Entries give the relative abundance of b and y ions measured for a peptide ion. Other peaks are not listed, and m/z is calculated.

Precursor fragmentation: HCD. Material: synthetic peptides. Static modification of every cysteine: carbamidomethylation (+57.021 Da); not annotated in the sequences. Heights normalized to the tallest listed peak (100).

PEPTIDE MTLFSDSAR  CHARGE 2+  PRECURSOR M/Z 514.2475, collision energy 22
<peaks>
  (896.447 : 30) [y8+]
  (795.400 : 90) [y7+]
  (682.315 : 100) [y6+]
  (580.280 : 2) [b5+]
  (535.247 : 69) [y5+]
  (493.248 : 11) [b4+]
  (448.727 : 10) [y8++]
  (448.215 : 13) [y4+]
  (398.203 : 20) [y7++]
  (346.180 : 17) [b3+]
  (333.188 : 7) [y3+]
  (233.095 : 53) [b2+]
  (175.119 : 2) [y1+]
</peaks>

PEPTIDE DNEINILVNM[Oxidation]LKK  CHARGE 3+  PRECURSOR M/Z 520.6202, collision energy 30
<peaks>
  (1088.650 : 8) [y9+]
  (974.607 : 12) [y8+]
  (861.523 : 68) [y7+]
  (748.439 : 48) [y6+]
  (665.892 : 35) [y11++]
  (649.370 : 29) [y5+]
  (601.370 : 41) [y10++]
  (544.828 : 100) [y9++]
  (487.807 : 12) [y8++]
  (431.265 : 21) [y7++]
  (374.723 : 9) [y6++]
  (359.120 : 18) [b3+]
  (325.189 : 7) [y5++]
  (230.077 : 39) [b2+]
  (147.113 : 44) [y1+]
</peaks>

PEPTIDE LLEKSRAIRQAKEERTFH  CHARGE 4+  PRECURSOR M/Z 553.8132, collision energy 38
<peaks>
  (1145.570 : 2) [y9+]
  (946.474 : 4) [y7+]
  (818.379 : 3) [y6+]
  (762.454 : 6) [b13++]
  (743.400 : 4) [y12++]
  (700.387 : 100) [y17+++]
  (697.933 : 3) [b12++]
  (689.337 : 5) [y5+]
  (686.392 : 5) [b17+++]
  (662.692 : 88) [y16+++]
  (651.339 : 11) [y10++]
  (637.369 : 6) [b16+++]
  (619.678 : 20) [y15+++]
  (603.687 : 4) [b15+++]
  (598.367 : 2) [b10++]
  (576.980 : 3) [y14+++]
  (560.294 : 4) [y4+]
  (547.969 : 3) [y13+++]
  (345.172 : 13) [y5++]
  (303.145 : 3) [y2+]
  (227.175 : 6) [b2+]
  (156.077 : 78) [y1+]
</peaks>

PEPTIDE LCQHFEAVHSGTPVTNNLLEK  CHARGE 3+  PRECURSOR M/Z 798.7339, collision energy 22
<peaks>
  (1272.679 : 17) [y12+]
  (1185.647 : 14) [y11+]
  (1124.544 : 14) [b20++]
  (1061.040 : 19) [y19++]
  (1027.578 : 58) [y9+]
  (997.010 : 15) [y18++]
  (985.456 : 13) [b8+]
  (928.481 : 10) [y17++]
  (782.372 : 18) [b14++]
  (705.373 : 23) [y13++]
  (684.312 : 100) [b12++]
  (636.843 : 7) [y12++]
  (633.788 : 16) [b11++]
  (605.277 : 27) [b10++]
  (561.761 : 38) [b9++]
  (514.293 : 15) [y9++]
  (276.155 : 6) [y2+]
  (274.122 : 16) [b2+]
  (147.113 : 23) [y1+]
</peaks>

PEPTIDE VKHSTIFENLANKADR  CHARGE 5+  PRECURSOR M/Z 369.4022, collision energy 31
<peaks>
  (942.504 : 1) [b8+]
  (813.462 : 2) [b7+]
  (777.425 : 2) [b14++]
  (674.358 : 12) [y6+]
  (666.393 : 9) [b6+]
  (603.321 : 26) [y5+]
  (553.309 : 8) [b5+]
  (528.777 : 9) [b9++]
  (489.278 : 46) [y4+]
  (471.756 : 6) [b8++]
  (452.262 : 2) [b4+]
  (451.246 : 5) [y8++]
  (407.235 : 19) [b7++]
  (394.225 : 17) [y7++]
  (365.230 : 4) [b3+]
  (361.183 : 100) [y3+]
  (337.683 : 79) [y6++]
  (333.700 : 16) [b6++]
  (302.164 : 52) [y5++]
  (290.146 : 27) [y2+]
  (277.158 : 4) [b5++]
  (245.143 : 14) [y4++]
  (228.171 : 4) [b2+]
  (181.095 : 2) [y3++]
  (175.119 : 62) [y1+]
</peaks>

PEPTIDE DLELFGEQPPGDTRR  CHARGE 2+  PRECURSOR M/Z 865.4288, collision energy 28
<peaks>
  (1555.739 : 3) [b14+]
  (1298.590 : 4) [b12+]
  (1259.613 : 3) [y11+]
  (1112.544 : 5) [y10+]
  (1029.489 : 2) [b9+]
  (932.436 : 15) [b8+]
  (926.480 : 7) [y8+]
  (807.915 : 100) [y14++]
  (804.377 : 11) [b7+]
  (798.422 : 22) [y7+]
  (751.373 : 6) [y13++]
  (701.369 : 3) [y6+]
  (686.852 : 30) [y12++]
  (675.335 : 5) [b6+]
  (630.310 : 9) [y11++]
  (618.313 : 9) [b5+]
  (556.776 : 5) [y10++]
  (547.295 : 1) [y4+]
  (528.265 : 1) [y9++]
  (471.245 : 16) [b4+]
  (463.744 : 9) [y8++]
  (432.268 : 63) [y3+]
  (399.714 : 3) [y7++]
  (358.161 : 27) [b3+]
  (229.118 : 9) [b2+]
  (175.119 : 14) [y1+]
</peaks>

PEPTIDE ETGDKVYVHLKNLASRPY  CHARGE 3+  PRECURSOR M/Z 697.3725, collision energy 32
<peaks>
  (1460.801 : 1) [y12+]
  (1297.738 : 2) [y11+]
  (1198.669 : 9) [y10+]
  (1142.584 : 4) [b10+]
  (1061.610 : 22) [y9+]
  (1029.500 : 7) [b9+]
  (981.034 : 2) [y17++]
  (948.526 : 56) [y8+]
  (930.510 : 20) [y16++]
  (906.492 : 1) [b16++]
  (901.999 : 4) [y15++]
  (892.441 : 15) [b8+]
  (844.486 : 14) [y14++]
  (828.441 : 1) [b15++]
  (820.431 : 100) [y7+]
  (793.373 : 6) [b7+]
  (784.925 : 1) [b14++]
  (780.438 : 26) [y13++]
  (749.407 : 4) [b13++]
  (730.904 : 29) [y12++]
  (706.388 : 41) [y6+]
  (692.865 : 5) [b12++]
  (649.372 : 15) [y11++]
  (635.843 : 11) [b11++]
  (630.309 : 10) [b6+]
  (599.838 : 35) [y10++]
  (593.304 : 55) [y5+]
  (571.796 : 8) [b10++]
  (531.309 : 15) [y9++]
  (531.241 : 2) [b5+]
  (522.267 : 21) [y4+]
  (515.254 : 36) [b9++]
  (474.767 : 30) [y8++]
  (435.235 : 5) [y3+]
  (403.146 : 4) [b4+]
  (397.190 : 1) [b7++]
  (288.119 : 1) [b3+]
  (279.134 : 38) [y2+]
  (231.098 : 13) [b2+]
  (182.081 : 3) [y1+]
</peaks>

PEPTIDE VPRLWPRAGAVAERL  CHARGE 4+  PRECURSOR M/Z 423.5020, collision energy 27
<peaks>
  (786.447 : 1) [y8+]
  (669.886 : 1) [y12++]
  (637.878 : 1) [b12++]
  (613.344 : 1) [y11++]
  (602.359 : 7) [b11++]
  (587.351 : 1) [y5+]
  (552.825 : 29) [b10++]
  (531.311 : 100) [y14+++]
  (520.635 : 1) [b14+++]
  (520.304 : 13) [y10++]
  (517.306 : 3) [b9++]
  (498.960 : 3) [y13+++]
  (488.796 : 1) [b8++]
  (488.283 : 19) [y4+]
  (466.314 : 1) [b4+]
  (417.246 : 8) [y3+]
  (353.230 : 1) [b3+]
  (326.700 : 1) [b5++]
  (294.179 : 1) [y5++]
  (288.203 : 2) [y2+]
  (244.645 : 2) [y4++]
  (197.128 : 1) [b2+]
  (132.102 : 4) [y1+]
</peaks>

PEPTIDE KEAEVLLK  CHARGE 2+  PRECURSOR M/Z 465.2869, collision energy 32
<peaks>
  (801.472 : 87) [y7+]
  (783.461 : 23) [b7+]
  (672.429 : 51) [y6+]
  (670.377 : 37) [b6+]
  (557.293 : 18) [b5+]
  (472.349 : 13) [y4+]
  (373.281 : 14) [y3+]
  (260.197 : 32) [y2+]
  (258.145 : 21) [b2+]
  (147.113 : 100) [y1+]
</peaks>

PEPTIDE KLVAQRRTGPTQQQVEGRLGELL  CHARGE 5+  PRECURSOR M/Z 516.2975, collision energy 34
<peaks>
  (985.568 : 6) [y9+]
  (886.499 : 18) [y8+]
  (846.487 : 4) [b15++]
  (796.953 : 17) [b14++]
  (779.431 : 22) [y21+++]
  (778.431 : 100) [b21+++]
  (757.457 : 10) [y7+]
  (735.417 : 7) [b20+++]
  (732.923 : 30) [b13++]
  (685.375 : 3) [y12++]
  (678.715 : 2) [b18+++]
  (668.894 : 40) [b12++]
  (621.346 : 5) [y11++]
  (604.865 : 13) [b11++]
  (557.317 : 2) [y10++]
  (554.341 : 2) [b10++]
  (531.638 : 19) [b14+++]
  (488.951 : 34) [b13+++]
  (446.265 : 21) [b12+++]
  (403.579 : 6) [b11+++]
  (245.186 : 10) [y2+]
  (242.186 : 5) [b2+]
  (132.102 : 83) [y1+]
</peaks>

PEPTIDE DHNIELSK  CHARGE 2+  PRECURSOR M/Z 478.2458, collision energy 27
<peaks>
  (840.457 : 1) [y7+]
  (809.379 : 8) [b7+]
  (722.347 : 17) [b6+]
  (703.398 : 79) [y6+]
  (609.263 : 30) [b5+]
  (589.356 : 19) [y5+]
  (480.220 : 19) [b4+]
  (476.271 : 17) [y4+]
  (420.732 : 66) [y7++]
  (405.193 : 1) [b7++]
  (367.136 : 23) [b3+]
  (361.677 : 1) [b6++]
  (347.229 : 21) [y3+]
  (305.135 : 1) [b5++]
  (253.093 : 100) [b2+]
  (234.145 : 33) [y2+]
  (147.113 : 24) [y1+]
</peaks>

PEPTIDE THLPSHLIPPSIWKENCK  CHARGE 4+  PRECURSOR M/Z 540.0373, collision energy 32
<peaks>
  (1161.572 : 8) [y9+]
  (1064.519 : 4) [y8+]
  (977.487 : 6) [y7+]
  (903.472 : 5) [y15++]
  (899.510 : 16) [b8+]
  (864.403 : 21) [y6+]
  (786.426 : 13) [b7+]
  (678.324 : 23) [y5+]
  (673.342 : 19) [b6+]
  (647.369 : 4) [b12++]
  (640.345 : 15) [y16+++]
  (629.816 : 100) [y10++]
  (602.650 : 5) [y15+++]
  (581.290 : 20) [y9++]
  (570.299 : 9) [y14+++]
  (550.229 : 14) [y4+]
  (541.289 : 9) [y13+++]
  (536.283 : 10) [b5+]
  (532.763 : 4) [y8++]
  (498.785 : 6) [b9++]
  (489.247 : 9) [y7++]
  (450.259 : 11) [b8++]
  (432.705 : 11) [y6++]
  (420.213 : 8) [y10+++]
  (394.221 : 7) [b11+++]
  (393.716 : 24) [b7++]
  (352.198 : 24) [b3+]
  (339.666 : 5) [y5++]
  (337.174 : 42) [b6++]
  (307.143 : 8) [y2+]
  (239.114 : 33) [b2+]
  (225.119 : 12) [b6+++]
  (147.113 : 60) [y1+]
</peaks>

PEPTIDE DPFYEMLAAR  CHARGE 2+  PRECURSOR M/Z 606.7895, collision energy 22
<peaks>
  (1038.460 : 2) [b9+]
  (1000.492 : 34) [y8+]
  (967.423 : 5) [b8+]
  (896.386 : 9) [b7+]
  (853.424 : 85) [y7+]
  (783.302 : 9) [b6+]
  (690.360 : 100) [y6+]
  (652.261 : 19) [b5+]
  (561.318 : 37) [y5+]
  (549.276 : 31) [y9++]
  (523.219 : 29) [b4+]
  (500.750 : 30) [y8++]
  (430.277 : 20) [y4+]
  (427.215 : 2) [y7++]
  (360.155 : 61) [b3+]
  (317.193 : 23) [y3+]
  (246.156 : 12) [y2+]
  (213.087 : 27) [b2+]
  (175.119 : 6) [y1+]
</peaks>

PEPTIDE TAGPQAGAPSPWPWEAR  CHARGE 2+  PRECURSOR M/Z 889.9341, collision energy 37
<peaks>
  (1606.776 : 1) [y15+]
  (1452.702 : 4) [y13+]
  (1324.643 : 26) [y12+]
  (1253.606 : 48) [y11+]
  (1196.585 : 15) [y10+]
  (1125.548 : 100) [y9+]
  (1028.495 : 7) [y8+]
  (941.463 : 21) [y7+]
  (844.410 : 3) [y6+]
  (658.331 : 40) [y5+]
  (654.321 : 1) [b8+]
  (583.283 : 1) [b7+]
  (561.278 : 4) [y4+]
  (526.262 : 2) [b6+]
  (455.225 : 1) [b5+]
  (375.199 : 4) [y3+]
  (327.166 : 1) [b4+]
  (246.156 : 22) [y2+]
  (230.114 : 4) [b3+]
  (175.119 : 12) [y1+]
  (173.092 : 5) [b2+]
</peaks>